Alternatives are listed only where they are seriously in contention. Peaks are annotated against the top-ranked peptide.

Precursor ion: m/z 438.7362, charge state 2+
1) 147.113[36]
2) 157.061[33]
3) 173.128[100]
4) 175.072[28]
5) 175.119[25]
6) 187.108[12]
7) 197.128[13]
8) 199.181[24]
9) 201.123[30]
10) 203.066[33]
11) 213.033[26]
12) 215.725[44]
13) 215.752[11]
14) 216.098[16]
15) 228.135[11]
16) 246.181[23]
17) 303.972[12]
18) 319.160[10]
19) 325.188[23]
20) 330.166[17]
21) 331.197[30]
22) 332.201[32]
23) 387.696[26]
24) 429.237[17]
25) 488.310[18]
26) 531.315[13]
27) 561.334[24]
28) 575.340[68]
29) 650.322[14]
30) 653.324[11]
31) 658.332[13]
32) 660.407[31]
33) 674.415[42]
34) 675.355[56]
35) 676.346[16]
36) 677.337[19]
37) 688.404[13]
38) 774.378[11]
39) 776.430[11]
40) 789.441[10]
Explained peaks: 575.340 = y5; 674.415 = y6; 147.113 = y1; 203.066 = b2; 175.072 = a2; 246.181 = y2; 488.310 = y4; 330.166 = int. SLE; 429.237 = int. VSLE; 789.441 = y7
Possible peptides:
1. SDVSLEVK, 99%
Molecular formula: C37H65N9O15
Error: -2.5 ppm
Bond coverage: 6 of 7
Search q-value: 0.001
Taxon: Bos taurus
Residues the ladder does not order: L5-E6

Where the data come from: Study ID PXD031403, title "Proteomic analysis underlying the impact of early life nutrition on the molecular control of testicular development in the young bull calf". The sample material stems from Bos taurus. Digestion: trypsin. Fragment spectra were generated by HCD and measured on Q Exactive.